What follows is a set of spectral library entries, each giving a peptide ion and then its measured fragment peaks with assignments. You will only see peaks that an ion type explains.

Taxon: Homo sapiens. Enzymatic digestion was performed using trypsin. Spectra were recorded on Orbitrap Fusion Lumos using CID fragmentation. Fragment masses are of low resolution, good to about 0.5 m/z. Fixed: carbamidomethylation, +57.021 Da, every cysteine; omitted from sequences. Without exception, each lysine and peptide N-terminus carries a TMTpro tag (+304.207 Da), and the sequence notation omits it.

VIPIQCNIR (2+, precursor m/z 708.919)
376.36 189 a1
404.36 614 b1
517.41 789 b2
700.11 310 p-18^2+
727.54 93 b4
855.51 109 b5
900.43 999 y7
901.57 141 y7 isotope
1013.68 719 y8
1112.66 66 b7-17
Certainty: confident, 98%

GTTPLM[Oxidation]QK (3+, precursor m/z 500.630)
290.39 137 y2^2+
363.91 565 y3^2+
451.48 613 y1
461.47 605 b6^2+
468.88 999 y5^2+
494.67 620 p-18^3+
525.29 370 b7^2+
564.39 373 b3
565.35 60 b3 isotope
579.34 375 y2
580.36 161 y2 isotope
726.49 53 y3
774.45 253 b5
921.57 66 b6
Certainty: fairly confident, 95%

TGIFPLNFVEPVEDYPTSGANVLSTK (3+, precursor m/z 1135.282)
451.33 174 y1
552.30 129 y2
576.29 163 b3
639.39 302 y3
690.03 451 y11^2+
723.42 292 b4
752.46 386 y4
753.47 104 y4 isotope
771.62 146 y12^2+
893.62 128 y14^2+
933.51 117 b6
965.58 161 y6
991.78 999 y16^2+
1047.63 114 b7
1056.40 365 y17^2+
1093.74 217 y8
1220.54 95 b20^2+
1293.77 397 b9
1294.90 314 b9 isotope
1378.83 454 y11
1379.99 259 y11 isotope
1383.62 214 b23^2+
1422.80 737 b10
1423.97 726 b10 isotope
1618.83 103 b12
Certainty: confident, 99%

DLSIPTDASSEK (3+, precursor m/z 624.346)
451.42 999 y1
452.42 75 y1 isotope
559.39 682 b8^2+
560.91 195 y8-18^2+
569.83 447 y8^2+
580.35 676 y2
592.31 152 a3
602.87 454 b9^2+
637.39 383 b10-18^2+
667.32 163 y3
670.27 154 y10^2+
701.96 627 b11-18^2+
710.94 213 b11^2+
733.46 794 b4
754.43 169 y4
Certainty: confident, 99%